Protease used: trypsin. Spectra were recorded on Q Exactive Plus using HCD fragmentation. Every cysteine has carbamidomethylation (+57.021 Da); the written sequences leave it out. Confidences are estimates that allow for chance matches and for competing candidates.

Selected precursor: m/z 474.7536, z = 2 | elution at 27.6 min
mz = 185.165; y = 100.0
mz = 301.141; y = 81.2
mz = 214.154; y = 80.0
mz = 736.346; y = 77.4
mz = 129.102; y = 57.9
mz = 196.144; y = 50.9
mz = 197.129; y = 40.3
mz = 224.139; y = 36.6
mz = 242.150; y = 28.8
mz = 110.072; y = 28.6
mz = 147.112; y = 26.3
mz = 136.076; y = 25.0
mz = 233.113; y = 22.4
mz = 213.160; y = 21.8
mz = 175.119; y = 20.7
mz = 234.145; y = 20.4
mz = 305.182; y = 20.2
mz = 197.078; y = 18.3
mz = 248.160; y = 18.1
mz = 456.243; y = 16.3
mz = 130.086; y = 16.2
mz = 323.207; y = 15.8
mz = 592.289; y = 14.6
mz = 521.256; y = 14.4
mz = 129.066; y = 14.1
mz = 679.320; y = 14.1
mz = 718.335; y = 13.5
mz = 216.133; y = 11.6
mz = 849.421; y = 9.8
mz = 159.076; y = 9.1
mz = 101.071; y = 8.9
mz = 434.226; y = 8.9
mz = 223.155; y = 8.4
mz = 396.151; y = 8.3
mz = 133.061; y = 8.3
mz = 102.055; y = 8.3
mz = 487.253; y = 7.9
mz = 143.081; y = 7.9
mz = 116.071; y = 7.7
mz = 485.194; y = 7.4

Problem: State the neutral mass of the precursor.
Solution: 947.493 Da. Working: subtract the proton mass 1.00728 from the m/z, then multiply by 2.

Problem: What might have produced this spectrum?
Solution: VLGSASEASK
How sure: very high

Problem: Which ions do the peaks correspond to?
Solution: 147.112 [y1], 234.145 [y2], 305.182 [y3], 434.226 [y4], 521.256 [y5], 592.289 [y6], 679.320 [y7], 736.346 [y8], 849.421 [y9], 213.160 [b2], 129.102 [y1-18], 130.086 [y1-17], 216.133 [y2-18], 718.335 [y8-18], 185.165 [a2], 102.055 [immonium E]

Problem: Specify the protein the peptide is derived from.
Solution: Probable pectinesterase/pectinesterase inhibitor 17 (PME17, O22149), residues 479 to 488 (shared; other genes: 1).

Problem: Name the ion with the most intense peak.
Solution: It is a2 at m/z 185.165: the first 2 residues (VL), charge 1+, minus CO.

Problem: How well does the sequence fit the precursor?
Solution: The mass error is +0.3 ppm, as the calculated m/z is 474.7535.

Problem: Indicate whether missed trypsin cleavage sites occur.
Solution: No missed cleavages.